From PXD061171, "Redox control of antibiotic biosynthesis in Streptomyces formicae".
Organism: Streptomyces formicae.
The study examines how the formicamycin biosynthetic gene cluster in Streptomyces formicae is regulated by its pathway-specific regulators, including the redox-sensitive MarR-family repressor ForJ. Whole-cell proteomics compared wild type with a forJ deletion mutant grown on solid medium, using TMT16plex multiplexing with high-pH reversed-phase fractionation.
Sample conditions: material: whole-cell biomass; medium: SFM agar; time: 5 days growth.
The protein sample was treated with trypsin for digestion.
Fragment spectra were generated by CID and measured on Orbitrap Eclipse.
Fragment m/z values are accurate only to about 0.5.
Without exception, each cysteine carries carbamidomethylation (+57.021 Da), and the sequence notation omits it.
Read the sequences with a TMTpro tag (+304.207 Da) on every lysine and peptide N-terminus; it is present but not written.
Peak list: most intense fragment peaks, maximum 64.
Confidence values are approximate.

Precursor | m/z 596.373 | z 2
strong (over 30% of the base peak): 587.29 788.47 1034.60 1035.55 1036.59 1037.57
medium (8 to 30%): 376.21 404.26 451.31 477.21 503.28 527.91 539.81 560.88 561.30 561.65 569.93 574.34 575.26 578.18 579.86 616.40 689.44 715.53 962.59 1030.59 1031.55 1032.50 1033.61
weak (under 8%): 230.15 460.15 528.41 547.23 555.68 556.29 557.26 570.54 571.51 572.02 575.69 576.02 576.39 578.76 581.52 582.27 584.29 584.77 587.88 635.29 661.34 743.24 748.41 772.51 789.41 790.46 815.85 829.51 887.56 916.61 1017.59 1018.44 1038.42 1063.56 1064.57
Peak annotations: y5+ (477.21) | y7+ (689.44) | y8+ (788.47) | b1+ (404.26) | b2+ (503.28) | b3+ (616.40) | b4+ (715.53) | b5+ (772.51) | b6+ (829.51) | b7+ (916.61) | b8+ (1017.59) | y5-NH3+ (460.15) | a1+ (376.21) | p-H2O++ (587.29) | y8+ M+1 (789.41) | b8+ M+1 (1018.44)
Candidates:
1. VVLVGGSTR [0.99]
PTMs: only the fixed ones | Calculated monoisotopic mass: 1190.7308 Da | Intensity explained: 27% | Backbone bonds with an ion: 8 of 8 | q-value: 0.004 | Protein: Chaperone protein DnaK (dnaK, A0ABY3WCL9) | Protein positions: 307-315 | Protein's organism: Streptomyces formicae | Observed mass: 1190.731 Da | Cleavage: one end was not made by the enzyme